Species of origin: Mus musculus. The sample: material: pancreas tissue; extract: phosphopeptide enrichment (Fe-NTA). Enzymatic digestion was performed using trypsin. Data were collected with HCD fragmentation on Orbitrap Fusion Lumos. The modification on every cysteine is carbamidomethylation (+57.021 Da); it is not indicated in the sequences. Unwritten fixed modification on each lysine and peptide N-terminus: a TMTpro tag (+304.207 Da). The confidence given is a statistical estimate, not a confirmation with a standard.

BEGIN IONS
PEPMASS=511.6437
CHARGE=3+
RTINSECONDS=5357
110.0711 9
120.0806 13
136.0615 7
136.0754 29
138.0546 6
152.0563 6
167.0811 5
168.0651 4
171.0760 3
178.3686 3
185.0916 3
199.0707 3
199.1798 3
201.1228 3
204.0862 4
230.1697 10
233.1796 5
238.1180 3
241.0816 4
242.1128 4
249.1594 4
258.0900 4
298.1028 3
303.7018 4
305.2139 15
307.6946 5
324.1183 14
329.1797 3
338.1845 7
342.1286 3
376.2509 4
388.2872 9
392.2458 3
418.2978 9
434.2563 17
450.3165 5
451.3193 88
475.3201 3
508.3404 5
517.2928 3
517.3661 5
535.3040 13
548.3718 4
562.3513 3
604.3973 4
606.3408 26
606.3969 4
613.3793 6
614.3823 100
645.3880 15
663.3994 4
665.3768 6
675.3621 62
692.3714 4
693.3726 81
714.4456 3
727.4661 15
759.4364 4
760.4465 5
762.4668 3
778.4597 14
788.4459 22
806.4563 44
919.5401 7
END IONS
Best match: ETASLIYK
Conf.: 99%
Runners-up: none close
Mods: only the fixed ones; Elemental formula: C58[13C]14H119N11[15N]4O20; Monoisotopic mass: 1531.9107 Da; Intensity explained: 70%; Bonds covered: 7 of 7; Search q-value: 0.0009; From protein: Gamma-glutamyl hydrolase (Ggh, Q9Z0L8); Location: 291-298; Residues whose order the peaks leave open: none
Ion assignments: 451.3193 y1 +K, 614.3823 y2 +Y, 307.6946 y2(2+), 727.4661 y3 +I, 434.2563 b1 +E, 535.3040 b2 +T, 606.3408 b3 +A, 693.3726 b4 +S, 806.4563 b5 +L, 919.5401 b6 +I, 517.2928 b2-18, 675.3621 b4-18, 788.4459 b5-18, 665.3768 a4, 778.4597 a5, 201.1228 int(SL), 136.0754 imm(Y), 305.2139 intact tag